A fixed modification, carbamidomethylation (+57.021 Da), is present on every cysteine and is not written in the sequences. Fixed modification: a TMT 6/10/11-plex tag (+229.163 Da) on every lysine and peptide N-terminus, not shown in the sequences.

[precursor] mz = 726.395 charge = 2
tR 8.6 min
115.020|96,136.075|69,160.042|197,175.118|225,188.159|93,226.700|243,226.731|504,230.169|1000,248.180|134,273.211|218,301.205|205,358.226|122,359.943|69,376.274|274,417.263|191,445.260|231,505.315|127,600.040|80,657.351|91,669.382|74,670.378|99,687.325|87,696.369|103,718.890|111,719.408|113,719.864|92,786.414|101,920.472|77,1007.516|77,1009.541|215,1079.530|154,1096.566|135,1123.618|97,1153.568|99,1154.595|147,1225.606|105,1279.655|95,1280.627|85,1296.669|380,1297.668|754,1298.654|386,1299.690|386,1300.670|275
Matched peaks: 376.274 is y1 | 505.315 is y2 | 301.205 is b1 | 358.226 is b2 | 445.260 is b3 | 273.211 is a1 | 417.263 is a3 | 136.075 is immonium Y | 230.169 is intact tag
ID: AGSPNQYEK - very high
Molecular formula: C58[13C]8H104N14[15N]2O20
Monoisotopic mass: 1450.7822 Da
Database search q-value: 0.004
Precursor neutral mass: 1450.775 Da

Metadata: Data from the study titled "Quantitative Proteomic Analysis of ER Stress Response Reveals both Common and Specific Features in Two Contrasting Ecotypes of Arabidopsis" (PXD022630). Sample organism: Arabidopsis thaliana. The study compares the proteome response to endoplasmic reticulum stress, induced by tunicamycin, in seedlings of two Arabidopsis ecotypes (Col and Ler) differing in stress sensitivity, with a bzip28 bzip60 double mutant in the Col background as a further control. Untreated and treated seedlings were analysed in three biological replicates using TMT isobaric labelling, so each run holds a mix of conditions. Conditions of this sample: material: whole seedlings. Enzyme: trypsin. Mass spectrometer Q Exactive, fragmentation HCD.